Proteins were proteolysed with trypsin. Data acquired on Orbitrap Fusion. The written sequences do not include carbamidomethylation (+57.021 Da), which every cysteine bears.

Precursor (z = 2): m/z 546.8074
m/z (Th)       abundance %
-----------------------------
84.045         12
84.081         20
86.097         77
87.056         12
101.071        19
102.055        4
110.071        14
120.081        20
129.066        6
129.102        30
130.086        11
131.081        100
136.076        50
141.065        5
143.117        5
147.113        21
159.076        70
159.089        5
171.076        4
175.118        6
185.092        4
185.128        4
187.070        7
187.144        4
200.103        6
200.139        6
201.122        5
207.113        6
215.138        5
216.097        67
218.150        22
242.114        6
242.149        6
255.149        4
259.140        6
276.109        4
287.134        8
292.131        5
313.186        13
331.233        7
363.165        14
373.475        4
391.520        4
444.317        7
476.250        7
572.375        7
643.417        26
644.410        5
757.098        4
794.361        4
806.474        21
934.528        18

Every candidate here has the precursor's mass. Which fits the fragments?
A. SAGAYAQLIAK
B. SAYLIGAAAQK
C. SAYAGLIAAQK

Best fit: A
b and y ions that find a matching peak: 11 for A, 3 for B and 4 for C.

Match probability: 99%
Peak labels: 147.113 -> y1, 218.150 -> y2, 331.233 -> y3, 444.317 -> y4, 572.375 -> y5, 643.417 -> y6, 806.474 -> y7, 934.528 -> y9, 159.076 -> b2, 216.097 -> b3, 287.134 -> b4, 129.102 -> y1-H2O, 130.086 -> y1-NH3, 200.139 -> y2-H2O, 201.122 -> y2-NH3, 141.065 -> b2-H2O, 131.081 -> a2, 259.140 -> a4, 129.066 -> int AG, 185.128 -> int IA, 200.103 -> int AQ, 242.149 -> int QL, 292.131 -> int GAY, 313.186 -> int AQL, 363.165 -> int YAQ, 476.250 -> int YAQL, 84.045 -> Imm-Q-NH3, 84.081 -> Imm-K-NH3, 86.097 -> Imm-L/I, 101.071 -> Imm-Q, 136.076 -> Imm-Y